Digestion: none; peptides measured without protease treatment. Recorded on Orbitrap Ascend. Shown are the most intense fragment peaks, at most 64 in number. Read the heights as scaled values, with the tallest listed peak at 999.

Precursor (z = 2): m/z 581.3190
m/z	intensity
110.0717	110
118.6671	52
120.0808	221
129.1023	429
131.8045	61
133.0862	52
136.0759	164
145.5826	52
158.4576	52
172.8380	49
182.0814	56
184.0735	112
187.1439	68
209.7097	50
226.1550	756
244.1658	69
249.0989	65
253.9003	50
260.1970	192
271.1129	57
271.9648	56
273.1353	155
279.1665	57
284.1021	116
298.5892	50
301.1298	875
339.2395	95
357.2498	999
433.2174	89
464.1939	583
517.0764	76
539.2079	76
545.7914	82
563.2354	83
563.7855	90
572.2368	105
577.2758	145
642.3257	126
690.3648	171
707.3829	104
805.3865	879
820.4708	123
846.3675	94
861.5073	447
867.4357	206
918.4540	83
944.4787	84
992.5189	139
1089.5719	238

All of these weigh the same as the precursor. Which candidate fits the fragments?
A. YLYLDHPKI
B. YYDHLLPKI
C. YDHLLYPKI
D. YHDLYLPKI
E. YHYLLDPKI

Best fit: E
Matched b and y ions by option: 3 for A, 3 for B, 4 for C, 5 for D and 8 for E.

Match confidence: high, 99%
Identified fragments: 357.2498 is y3, 805.3865 is b6, 301.1298 is b2, 226.1550 is internal PK, 464.1939 is b3, 861.5073 is y7, 260.1970 is y2, 690.3648 is b5, 136.0759 is Y immonium, 273.1353 is a2, 577.2758 is b4, 110.0717 is H immonium, 339.2395 is y3-H2O